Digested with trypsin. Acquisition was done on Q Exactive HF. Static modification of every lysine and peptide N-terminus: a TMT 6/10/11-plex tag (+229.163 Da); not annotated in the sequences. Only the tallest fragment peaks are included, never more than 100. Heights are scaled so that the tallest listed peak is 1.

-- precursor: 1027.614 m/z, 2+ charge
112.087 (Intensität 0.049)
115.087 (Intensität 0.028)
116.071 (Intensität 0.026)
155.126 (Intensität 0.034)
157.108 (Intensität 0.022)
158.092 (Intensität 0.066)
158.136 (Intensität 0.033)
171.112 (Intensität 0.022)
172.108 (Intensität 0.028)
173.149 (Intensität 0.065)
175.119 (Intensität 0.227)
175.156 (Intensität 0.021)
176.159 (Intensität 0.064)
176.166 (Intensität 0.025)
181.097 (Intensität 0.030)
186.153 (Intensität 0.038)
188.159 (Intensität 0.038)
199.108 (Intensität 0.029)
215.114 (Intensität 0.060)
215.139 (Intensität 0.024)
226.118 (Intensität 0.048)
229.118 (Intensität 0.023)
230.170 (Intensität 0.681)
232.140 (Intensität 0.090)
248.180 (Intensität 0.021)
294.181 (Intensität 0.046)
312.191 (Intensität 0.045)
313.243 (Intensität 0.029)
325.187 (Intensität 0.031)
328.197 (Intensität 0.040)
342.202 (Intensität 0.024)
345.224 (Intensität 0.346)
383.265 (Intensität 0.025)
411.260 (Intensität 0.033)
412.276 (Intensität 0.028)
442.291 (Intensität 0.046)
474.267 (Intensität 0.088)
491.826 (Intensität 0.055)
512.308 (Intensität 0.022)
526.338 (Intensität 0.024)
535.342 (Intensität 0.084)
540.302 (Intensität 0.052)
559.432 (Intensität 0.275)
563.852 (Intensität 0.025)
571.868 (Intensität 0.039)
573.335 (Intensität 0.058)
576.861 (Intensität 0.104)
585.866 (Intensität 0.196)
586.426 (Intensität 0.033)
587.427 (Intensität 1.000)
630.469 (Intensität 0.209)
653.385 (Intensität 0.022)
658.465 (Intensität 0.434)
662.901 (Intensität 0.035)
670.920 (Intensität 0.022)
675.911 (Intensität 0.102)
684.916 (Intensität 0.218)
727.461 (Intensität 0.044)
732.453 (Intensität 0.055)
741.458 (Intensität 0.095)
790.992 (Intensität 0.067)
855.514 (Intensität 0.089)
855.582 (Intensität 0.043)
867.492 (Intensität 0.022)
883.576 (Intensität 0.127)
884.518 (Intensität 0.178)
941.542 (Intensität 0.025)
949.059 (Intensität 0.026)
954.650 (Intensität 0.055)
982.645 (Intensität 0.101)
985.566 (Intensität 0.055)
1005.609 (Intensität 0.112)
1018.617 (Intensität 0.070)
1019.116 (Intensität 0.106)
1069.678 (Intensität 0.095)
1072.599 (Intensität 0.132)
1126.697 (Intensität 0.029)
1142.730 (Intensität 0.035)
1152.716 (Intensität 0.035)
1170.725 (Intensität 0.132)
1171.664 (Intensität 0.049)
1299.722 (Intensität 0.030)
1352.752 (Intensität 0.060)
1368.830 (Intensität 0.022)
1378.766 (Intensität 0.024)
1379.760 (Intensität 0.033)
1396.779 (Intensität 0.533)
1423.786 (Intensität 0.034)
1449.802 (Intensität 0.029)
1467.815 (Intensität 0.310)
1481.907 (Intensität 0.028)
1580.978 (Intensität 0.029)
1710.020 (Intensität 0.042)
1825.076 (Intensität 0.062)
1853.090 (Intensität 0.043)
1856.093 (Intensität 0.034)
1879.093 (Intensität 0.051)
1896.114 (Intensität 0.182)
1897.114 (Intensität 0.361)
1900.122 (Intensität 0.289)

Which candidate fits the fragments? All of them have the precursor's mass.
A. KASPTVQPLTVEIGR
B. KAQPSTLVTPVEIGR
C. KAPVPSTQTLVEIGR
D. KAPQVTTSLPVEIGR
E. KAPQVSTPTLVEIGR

Chosen: E (KAPQVSTPTLVEIGR). Per candidate, the matched b and y ions number 18 for A, 17 for B, 18 for C, 20 for D and 27 for E.

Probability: 99%
Fragment assignments: 587.43 -> b1, 230.17 -> cleaved tag, 1396.78 -> y13, 658.47 -> b2, 345.22 -> y3, 1467.82 -> y14, 559.43 -> a1, 175.12 -> y1, 684.92 -> b9 2+, 630.47 -> a2, 585.87 -> b7 2+, 884.52 -> y8, 1170.73 -> b7, 1072.60 -> y10, 883.58 -> b4, 1019.12 -> prec-NH3 2+, 576.86 -> b7-H2O 2+, 675.91 -> b9-H2O 2+, 982.65 -> b5, 1069.68 -> b6, 741.46 -> b10 2+, 232.14 -> y2, 855.51 -> b12 2+, 474.27 -> y4, 1018.62 -> prec-H2O 2+, 790.99 -> b11 2+, 158.09 -> y1-NH3, 215.11 -> y2-NH3, 573.34 -> y5, 954.65 -> a5, 985.57 -> y9, 732.45 -> b10-H2O 2+, 540.30 -> PTLVE internal, 112.09 -> R-NH3 immonium, 1171.66 -> y11, 226.12 -> PQ internal, 294.18 -> PTL-H2O internal, 312.19 -> PTL internal, 855.58 -> a4, 1710.02 -> b12, 328.20 -> y3-NH3, 1142.73 -> a7, 1152.72 -> b7-H2O, 1379.76 -> y13-NH3, 411.26 -> PTLV internal, 325.19 -> PQV internal, 1299.72 -> y12, 181.10 -> TP-H2O internal, 1580.98 -> b11, 1449.80 -> y14-H2O, 199.11 -> TP internal, 1481.91 -> b10, 342.20 -> LVE internal, 1378.77 -> y13-H2O, 215.14 -> TL internal, 229.12 -> VE internal, 867.49 -> y8-NH3, 1368.83 -> b9, 157.11 -> y1-H2O, 171.11 -> IG internal, 653.39 -> PTLVEI internal